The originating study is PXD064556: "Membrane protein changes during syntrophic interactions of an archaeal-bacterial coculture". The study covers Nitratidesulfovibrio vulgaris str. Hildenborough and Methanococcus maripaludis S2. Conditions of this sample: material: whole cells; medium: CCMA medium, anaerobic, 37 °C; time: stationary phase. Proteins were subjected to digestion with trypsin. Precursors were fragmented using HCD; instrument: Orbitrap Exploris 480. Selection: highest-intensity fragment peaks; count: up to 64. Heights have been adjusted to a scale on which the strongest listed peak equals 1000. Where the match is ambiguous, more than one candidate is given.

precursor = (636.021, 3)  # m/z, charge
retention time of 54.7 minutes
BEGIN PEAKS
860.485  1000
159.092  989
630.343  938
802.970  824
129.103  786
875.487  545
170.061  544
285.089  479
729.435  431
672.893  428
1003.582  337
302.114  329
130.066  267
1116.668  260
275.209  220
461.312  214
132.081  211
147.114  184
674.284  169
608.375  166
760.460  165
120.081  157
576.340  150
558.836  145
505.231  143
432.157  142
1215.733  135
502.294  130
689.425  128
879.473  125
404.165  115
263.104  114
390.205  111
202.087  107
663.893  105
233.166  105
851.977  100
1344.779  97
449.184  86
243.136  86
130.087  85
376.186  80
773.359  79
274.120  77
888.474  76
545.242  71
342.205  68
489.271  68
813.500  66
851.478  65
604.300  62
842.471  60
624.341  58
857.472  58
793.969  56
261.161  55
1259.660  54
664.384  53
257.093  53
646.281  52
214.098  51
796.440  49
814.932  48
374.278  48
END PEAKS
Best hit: WDFIEVLKDALDSVKK
Confidence in the match: 99%
PTMs: none
Formula: C89H140N20O26
Calculated monoisotopic mass: 1905.0248 Da
Organism: Methanococcus maripaludis
Measured neutral mass: 1905.041 Da
Residues the ladder does not order: none
Fragment matches:
BEGIN PEAKS
860.485  1000 (y(15)++)
159.092  989 (immonium W)
630.343  938 (parent-NH3+++)
802.970  824 (y(14)++)
129.103  786 (y(1)-H2O)
875.487  545 (y(8))
170.061  544 (?)
285.089  479 (?)
729.435  431 (y(13)++)
672.893  428 (y(12)++)
1003.582  337 (y(9))
302.114  329 (b(2))
130.066  267 (?)
1116.668  260 (y(10))
275.209  220 (y(2))
461.312  214 (y(4))
132.081  211 (?)
147.114  184 (y(1))
674.284  169 (?)
608.375  166 (y(11)++)
760.460  165 (y(7))
120.081  157 (immonium F)
576.340  150 (y(5))
558.836  145 (y(10)++)
505.231  143 (int DFIE)
432.157  142 (?)
1215.733  135 (y(11))
502.294  130 (y(9)++)
689.425  128 (y(6))
879.473  125 (?)
404.165  115 (?)
263.104  114 (int DF)
390.205  111 (int FIE)
202.087  107 (?)
663.893  105 (y(12)-H2O++)
233.166  105 (int FI-CO)
851.977  100 (y(15)-NH3++)
1344.779  97 (y(12))
449.184  86 (b(3))
243.136  86 (int IE)
130.087  85 (y(1)-NH3)
376.186  80 (int DFI)
773.359  79 (?)
274.120  77 (a(2))
888.474  76 (?)
545.242  71 (?)
342.205  68 (int IEV)
489.271  68 (int FIEV)
813.500  66 (?)
851.478  65 (y(15)-H2O++)
604.300  62 (?)
842.471  60 (?)
624.341  58 (?)
857.472  58 (y(8)-H2O)
793.969  56 (y(14)-H2O++)
261.161  55 (int FI)
1259.660  54 (?)
664.384  53 (y(12)-NH3++)
257.093  53 (?)
646.281  52 (?)
214.098  51 (?)
796.440  49 (?)
814.932  48 (?)
374.278  48 (y(3))
END PEAKS